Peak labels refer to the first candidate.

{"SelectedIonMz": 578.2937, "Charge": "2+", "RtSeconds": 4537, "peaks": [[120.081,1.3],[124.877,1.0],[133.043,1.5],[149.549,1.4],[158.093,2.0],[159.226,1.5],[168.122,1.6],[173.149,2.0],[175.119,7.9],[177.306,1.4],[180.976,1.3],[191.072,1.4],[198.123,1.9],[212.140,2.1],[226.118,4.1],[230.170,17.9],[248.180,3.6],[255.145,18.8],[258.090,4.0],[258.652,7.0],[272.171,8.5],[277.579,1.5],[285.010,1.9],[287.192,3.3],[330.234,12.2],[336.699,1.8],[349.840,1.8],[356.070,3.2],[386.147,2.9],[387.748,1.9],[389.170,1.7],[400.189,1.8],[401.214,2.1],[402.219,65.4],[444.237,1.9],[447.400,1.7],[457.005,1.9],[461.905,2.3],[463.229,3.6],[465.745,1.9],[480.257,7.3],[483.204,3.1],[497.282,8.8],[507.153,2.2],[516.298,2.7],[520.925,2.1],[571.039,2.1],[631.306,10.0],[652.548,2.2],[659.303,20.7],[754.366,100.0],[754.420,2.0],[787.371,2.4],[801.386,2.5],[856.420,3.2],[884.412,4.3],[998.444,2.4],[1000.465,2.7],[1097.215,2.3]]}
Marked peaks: 133.043 (imm C(cam)) | 158.093 (y1-17) | 175.119 (y1) | 198.123 (int PQ-28) | 226.118 (int PQ) | 230.170 (intact tag) | 255.145 (y2-17) | 258.090 (int PC(+57.02)) | 272.171 (y2) | 287.192 (b1) | 386.147 (int C(+57.02)PQ) | 402.219 (b2) | 480.257 (y4-17) | 483.204 (int PC(+57.02)PQ) | 497.282 (y4) | 631.306 (a4) | 659.303 (b4) | 754.366 (y6) | 856.420 (a6) | 884.412 (b6)
ID: (+229.16)-GDPC(+57.02)PQPR (very strong)
Modified residues: a TMT 6/10/11-plex tag on the N-terminus and carbamidomethylation on C4
Formula: C45[13C]4H79N14[15N]O15S
Precursor mass error: +2.0 ppm
Bond coverage: 5 of 7
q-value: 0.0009
Protein's organism: Homo sapiens
Observed mass: 1154.573 Da

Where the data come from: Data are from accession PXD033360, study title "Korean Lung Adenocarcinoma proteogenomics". Biological source: Homo sapiens. Recorded for this sample: material: lung tissue; clinical group: never-smoker lung adenocarcinoma without EGFR or ALK alteration; extract: tryptic peptides, high-pH reversed-phase fraction, global proteome; fraction: 12. The protease here was trypsin. The fragmentation method was HCD, and the measurements were made on Q Exactive.